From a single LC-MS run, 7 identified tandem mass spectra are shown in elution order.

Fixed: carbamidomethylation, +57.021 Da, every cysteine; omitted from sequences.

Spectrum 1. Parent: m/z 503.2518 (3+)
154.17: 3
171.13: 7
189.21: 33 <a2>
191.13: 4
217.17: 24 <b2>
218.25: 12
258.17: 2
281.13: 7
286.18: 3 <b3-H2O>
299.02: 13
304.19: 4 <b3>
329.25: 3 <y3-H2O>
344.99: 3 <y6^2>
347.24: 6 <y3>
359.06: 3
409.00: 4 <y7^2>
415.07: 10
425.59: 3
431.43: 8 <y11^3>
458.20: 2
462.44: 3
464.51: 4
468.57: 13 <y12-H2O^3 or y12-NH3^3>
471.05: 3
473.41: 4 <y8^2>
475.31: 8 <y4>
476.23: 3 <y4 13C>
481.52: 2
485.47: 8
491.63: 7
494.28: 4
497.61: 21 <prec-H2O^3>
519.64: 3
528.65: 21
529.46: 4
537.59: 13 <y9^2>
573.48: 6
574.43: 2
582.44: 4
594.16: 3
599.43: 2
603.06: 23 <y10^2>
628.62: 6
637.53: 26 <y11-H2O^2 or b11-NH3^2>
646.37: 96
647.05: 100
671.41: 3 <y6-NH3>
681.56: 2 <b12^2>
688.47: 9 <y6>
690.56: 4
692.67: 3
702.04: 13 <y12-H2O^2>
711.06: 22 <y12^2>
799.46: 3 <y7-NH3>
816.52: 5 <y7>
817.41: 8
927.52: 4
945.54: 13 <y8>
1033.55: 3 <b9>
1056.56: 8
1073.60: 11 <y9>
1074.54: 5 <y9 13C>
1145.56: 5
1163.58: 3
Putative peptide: SESMQEKNVKEAK
Match confidence: firm, 99%
Elemental formula: C61H106N18O24S

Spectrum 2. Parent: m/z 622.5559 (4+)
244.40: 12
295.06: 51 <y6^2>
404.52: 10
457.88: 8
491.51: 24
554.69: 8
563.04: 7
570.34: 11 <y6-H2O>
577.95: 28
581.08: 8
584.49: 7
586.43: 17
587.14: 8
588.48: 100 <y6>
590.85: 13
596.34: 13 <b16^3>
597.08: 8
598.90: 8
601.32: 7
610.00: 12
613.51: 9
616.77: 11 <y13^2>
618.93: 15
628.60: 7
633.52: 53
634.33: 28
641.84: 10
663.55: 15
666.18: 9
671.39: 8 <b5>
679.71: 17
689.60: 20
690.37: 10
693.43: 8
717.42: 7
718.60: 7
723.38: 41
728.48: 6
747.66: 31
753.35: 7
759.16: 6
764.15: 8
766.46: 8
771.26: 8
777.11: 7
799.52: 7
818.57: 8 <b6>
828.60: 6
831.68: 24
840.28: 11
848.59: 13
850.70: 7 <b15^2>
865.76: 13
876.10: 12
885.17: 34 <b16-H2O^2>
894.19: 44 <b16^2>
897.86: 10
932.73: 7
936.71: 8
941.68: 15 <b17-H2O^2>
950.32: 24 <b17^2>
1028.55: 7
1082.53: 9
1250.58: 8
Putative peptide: IEQHYFEGHNKASSASLPSSAAR
Match confidence: good, 90%
Elemental formula: C107H163N33O36

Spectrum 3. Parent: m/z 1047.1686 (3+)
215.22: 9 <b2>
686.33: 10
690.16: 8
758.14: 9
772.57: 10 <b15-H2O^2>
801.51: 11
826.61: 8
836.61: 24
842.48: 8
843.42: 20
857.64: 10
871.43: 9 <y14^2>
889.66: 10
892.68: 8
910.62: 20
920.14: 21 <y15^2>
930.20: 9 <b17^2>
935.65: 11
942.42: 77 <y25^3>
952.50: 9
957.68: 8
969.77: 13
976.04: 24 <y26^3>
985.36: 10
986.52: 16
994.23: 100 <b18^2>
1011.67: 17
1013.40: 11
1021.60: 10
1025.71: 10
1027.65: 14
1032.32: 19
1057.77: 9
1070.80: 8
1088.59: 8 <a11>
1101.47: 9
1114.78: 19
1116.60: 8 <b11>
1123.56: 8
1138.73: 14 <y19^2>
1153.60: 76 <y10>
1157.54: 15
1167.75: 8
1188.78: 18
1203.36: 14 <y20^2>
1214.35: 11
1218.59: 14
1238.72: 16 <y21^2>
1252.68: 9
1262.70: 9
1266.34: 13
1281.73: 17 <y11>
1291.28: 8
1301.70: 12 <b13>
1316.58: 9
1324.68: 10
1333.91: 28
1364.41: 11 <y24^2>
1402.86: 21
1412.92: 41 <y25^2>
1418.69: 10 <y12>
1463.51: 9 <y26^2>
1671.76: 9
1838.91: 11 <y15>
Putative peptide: TLTPGGHAEHDGKPYCHKPCYATLFGPK
Match confidence: good, 90%
Elemental formula: C140H207N39O40S2

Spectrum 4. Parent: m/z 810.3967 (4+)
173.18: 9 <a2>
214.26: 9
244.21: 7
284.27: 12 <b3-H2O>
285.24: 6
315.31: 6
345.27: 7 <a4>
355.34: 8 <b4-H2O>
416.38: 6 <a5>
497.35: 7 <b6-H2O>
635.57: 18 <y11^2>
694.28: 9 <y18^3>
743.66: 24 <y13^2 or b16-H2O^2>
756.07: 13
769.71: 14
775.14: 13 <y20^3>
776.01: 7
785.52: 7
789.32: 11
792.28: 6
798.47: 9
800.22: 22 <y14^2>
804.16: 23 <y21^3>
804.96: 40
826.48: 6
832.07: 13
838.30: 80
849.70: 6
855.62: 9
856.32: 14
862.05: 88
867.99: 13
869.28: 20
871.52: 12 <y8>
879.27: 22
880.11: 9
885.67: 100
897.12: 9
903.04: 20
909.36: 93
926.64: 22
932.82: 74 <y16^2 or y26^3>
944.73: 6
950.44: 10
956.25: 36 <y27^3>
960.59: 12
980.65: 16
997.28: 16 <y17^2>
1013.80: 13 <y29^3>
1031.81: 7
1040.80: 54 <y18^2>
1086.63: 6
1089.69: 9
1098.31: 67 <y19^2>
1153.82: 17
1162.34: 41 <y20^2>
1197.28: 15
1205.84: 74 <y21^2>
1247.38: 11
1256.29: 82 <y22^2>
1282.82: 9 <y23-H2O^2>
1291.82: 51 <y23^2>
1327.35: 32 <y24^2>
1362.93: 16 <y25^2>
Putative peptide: VTTAAAAAATSQDSEQHLSELREPAQGTNQR
Match confidence: firm, 99%
Elemental formula: C131H216N44O52

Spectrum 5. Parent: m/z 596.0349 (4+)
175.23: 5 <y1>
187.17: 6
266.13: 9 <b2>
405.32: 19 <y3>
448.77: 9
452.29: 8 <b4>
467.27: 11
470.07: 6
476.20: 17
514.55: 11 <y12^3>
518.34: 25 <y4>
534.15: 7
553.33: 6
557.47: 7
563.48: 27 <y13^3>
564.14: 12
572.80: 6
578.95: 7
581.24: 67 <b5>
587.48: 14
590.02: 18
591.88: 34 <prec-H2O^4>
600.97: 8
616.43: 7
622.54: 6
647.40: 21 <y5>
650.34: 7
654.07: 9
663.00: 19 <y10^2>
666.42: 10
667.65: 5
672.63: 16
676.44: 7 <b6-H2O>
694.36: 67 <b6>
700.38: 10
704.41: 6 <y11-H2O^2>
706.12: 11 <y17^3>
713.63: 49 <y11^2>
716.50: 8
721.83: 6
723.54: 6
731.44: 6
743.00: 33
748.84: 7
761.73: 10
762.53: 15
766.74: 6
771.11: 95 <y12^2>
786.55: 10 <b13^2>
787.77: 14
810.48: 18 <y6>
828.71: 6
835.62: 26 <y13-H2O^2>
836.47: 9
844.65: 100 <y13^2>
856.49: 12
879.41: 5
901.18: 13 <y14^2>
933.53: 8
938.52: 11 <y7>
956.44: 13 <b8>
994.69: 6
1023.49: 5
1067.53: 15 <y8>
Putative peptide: HQEGEIFDTEKEKYEITER
Match confidence: firm, 99%
Elemental formula: C103H157N27O38

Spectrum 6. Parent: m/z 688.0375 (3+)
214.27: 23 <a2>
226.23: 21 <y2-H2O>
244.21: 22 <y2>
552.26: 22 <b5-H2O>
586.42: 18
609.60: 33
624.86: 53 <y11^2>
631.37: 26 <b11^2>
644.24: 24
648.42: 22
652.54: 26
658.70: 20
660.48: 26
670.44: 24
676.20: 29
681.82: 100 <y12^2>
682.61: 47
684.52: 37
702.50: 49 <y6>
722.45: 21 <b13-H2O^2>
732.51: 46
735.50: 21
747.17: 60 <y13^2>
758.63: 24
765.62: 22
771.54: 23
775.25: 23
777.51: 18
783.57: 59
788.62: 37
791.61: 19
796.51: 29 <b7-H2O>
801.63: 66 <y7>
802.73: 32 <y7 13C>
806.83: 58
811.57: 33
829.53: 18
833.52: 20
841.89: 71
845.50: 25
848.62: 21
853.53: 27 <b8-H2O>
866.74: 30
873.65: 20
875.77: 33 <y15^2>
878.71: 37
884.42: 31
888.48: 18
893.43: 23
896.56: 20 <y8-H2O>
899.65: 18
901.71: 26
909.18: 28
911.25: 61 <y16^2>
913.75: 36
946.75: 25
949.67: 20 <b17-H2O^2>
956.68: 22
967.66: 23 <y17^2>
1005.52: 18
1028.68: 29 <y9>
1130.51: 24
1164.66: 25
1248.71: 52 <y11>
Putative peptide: QLAEQMIGYNLVTKQTPK
Match confidence: firm, 99%
Elemental formula: C91H152N24O28S

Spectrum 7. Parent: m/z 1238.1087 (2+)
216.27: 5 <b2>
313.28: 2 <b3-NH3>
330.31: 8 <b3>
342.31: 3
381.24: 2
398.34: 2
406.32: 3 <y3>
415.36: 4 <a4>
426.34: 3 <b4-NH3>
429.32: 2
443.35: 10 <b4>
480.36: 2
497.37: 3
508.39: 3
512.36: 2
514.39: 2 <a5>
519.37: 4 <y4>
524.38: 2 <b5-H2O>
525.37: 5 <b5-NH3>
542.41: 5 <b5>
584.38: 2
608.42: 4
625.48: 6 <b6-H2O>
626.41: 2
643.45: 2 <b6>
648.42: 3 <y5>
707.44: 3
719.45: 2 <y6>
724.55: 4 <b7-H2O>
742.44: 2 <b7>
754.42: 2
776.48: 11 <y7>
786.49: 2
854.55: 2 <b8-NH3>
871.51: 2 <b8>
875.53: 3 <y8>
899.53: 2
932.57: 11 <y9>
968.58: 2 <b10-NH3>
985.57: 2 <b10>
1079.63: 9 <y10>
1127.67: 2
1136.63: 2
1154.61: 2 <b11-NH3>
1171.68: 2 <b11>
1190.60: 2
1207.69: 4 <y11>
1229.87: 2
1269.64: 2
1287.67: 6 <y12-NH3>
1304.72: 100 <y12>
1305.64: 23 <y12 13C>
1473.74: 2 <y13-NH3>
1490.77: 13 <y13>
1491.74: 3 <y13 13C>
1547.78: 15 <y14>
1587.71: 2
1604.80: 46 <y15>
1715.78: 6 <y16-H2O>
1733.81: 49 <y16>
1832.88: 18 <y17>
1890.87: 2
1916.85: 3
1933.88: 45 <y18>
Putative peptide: TNNLVTVEGGWPQFGVGAEICAR
Match confidence: firm, 99%
Elemental formula: C108H167N31O34S

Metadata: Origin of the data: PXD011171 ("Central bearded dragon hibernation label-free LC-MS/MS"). Biological source: Pogona vitticeps. Proteolytic enzyme: trypsin. The peptides were measured on Orbitrap Fusion Lumos. MS2 resolution: low (0.5 m/z tolerance).